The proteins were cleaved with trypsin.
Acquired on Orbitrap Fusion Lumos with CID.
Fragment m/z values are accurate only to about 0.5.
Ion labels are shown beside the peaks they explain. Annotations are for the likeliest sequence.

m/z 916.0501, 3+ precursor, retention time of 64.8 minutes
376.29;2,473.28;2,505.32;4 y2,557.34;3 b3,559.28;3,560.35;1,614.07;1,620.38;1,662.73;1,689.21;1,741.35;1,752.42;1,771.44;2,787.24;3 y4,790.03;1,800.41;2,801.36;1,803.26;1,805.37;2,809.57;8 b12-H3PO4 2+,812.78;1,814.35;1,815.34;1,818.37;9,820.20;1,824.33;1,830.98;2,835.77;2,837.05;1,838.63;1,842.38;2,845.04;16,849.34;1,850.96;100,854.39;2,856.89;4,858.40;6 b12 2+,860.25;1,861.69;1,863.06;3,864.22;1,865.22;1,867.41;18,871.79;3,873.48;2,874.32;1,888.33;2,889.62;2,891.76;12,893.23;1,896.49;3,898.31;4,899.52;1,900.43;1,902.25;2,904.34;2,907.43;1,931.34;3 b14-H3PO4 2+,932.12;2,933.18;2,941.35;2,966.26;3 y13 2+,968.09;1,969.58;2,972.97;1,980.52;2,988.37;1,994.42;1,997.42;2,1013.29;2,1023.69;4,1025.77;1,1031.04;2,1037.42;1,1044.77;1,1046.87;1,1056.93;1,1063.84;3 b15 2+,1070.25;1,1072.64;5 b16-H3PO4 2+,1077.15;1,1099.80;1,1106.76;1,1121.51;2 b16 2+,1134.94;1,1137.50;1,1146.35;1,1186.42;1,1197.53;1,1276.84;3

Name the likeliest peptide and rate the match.
[+229.1629]-VLDEEGS[+79.9663]EREFDEDS[+79.9663]DEK[+229.1629]
Match confidence: 0.99